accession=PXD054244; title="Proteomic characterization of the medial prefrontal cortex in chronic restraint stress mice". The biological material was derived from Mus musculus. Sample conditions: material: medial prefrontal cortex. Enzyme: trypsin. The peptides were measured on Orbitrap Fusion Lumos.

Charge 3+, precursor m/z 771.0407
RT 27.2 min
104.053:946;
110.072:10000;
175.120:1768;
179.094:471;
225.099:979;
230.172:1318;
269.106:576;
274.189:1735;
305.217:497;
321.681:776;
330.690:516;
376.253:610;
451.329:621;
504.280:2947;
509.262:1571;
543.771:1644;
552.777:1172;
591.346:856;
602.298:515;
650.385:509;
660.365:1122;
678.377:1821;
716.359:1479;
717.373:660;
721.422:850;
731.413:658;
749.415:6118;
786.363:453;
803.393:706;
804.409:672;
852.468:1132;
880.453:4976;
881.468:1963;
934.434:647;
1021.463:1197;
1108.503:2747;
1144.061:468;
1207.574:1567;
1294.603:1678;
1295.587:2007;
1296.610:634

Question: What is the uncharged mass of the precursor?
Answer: 2310.100 Da, the result of (m/z minus 1.00728) times 3.

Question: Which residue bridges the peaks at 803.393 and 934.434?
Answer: Gap 131.041: methionine (M), residue mass 131.040.

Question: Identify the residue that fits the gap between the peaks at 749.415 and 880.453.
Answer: With a residue mass of 131.040, methionine (M) matches the gap of 131.038.

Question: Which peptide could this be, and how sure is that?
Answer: (+304.21)-AQSSAMHSVSSMSPDTEVR
Estimated confidence: 99%
Alternative assignments: none

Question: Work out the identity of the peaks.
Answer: y1 +R = 175.120 | y2 +V = 274.189 | y4 +TE = 504.280 | y6 +PD = 716.359 | y7 +S = 803.393 | y8 +M = 934.434 | y9 +S = 1021.463 | y10 +S = 1108.503 | y11 +V = 1207.574 | y12 +S = 1294.603 | b1 +(+304.21)-A = 376.253 | b3 +QS = 591.346 | b4 +S = 678.377 | b5 +A = 749.415 | b6 +M = 880.453 | b7++ +H = 509.262 | b8++ +S = 552.777 | y7-NH3 = 786.363 | b4-H2O = 660.365 | b5-H2O = 731.413 | b8-H2O++ = 543.771 | a4 = 650.385 | a5 = 721.422 | int HS = 225.099 | int MH = 269.106 | Imm-M = 104.053 | Imm-H = 110.072 | tag ion = 305.217

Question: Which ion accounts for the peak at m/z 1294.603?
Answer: Peak m/z 1294.603 -> y12: the last 12 residues (SVSSMSPDTEVR), charge 1+.